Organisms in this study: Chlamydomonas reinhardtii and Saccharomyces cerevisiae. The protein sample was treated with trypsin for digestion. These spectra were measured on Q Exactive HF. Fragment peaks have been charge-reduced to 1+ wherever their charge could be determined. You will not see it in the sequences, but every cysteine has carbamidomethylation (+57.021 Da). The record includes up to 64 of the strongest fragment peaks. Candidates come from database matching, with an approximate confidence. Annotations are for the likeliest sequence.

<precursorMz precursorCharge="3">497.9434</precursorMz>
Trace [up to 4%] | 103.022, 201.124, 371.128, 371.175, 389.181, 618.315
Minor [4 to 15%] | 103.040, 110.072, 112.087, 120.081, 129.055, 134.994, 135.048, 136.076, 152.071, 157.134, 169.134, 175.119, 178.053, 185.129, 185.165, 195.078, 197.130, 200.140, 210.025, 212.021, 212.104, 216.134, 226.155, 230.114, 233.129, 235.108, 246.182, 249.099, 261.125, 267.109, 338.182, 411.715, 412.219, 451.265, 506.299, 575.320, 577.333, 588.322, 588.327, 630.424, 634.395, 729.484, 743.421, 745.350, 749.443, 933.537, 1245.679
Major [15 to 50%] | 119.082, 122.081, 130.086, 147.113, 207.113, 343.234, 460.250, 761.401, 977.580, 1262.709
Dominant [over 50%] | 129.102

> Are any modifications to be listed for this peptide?
None to report.

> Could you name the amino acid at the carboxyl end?
Residue: lysine (K).

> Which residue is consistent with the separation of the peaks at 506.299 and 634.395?
The peaks are 128.096 apart, matching lysine (K) with residue mass 128.095.

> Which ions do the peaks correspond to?
ion	m/z
y1 +K	147.113
y2 +V	246.182
y3 +P	343.234
y4 +Y	506.299
y5 +K	634.395
y8 +GEI	933.537
y11 +NSK	1262.709
b2 +TQ	230.114
b7	745.350
y1-H2O	129.102
y1-NH3	130.086
y11-NH3	1245.679
b2-H2O	212.104
imm. Y	136.076

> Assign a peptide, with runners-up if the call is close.
TQNSKGEIKYPVK, 0.99

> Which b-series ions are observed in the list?
b2 and b7.

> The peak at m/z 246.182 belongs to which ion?
Peak at m/z 246.182, assigned y2: the last 2 residues (VK), charge 1+.

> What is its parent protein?
T-complex protein 1 subunit alpha (TCP1, P12612, Saccharomyces cerevisiae), residues 189 to 201.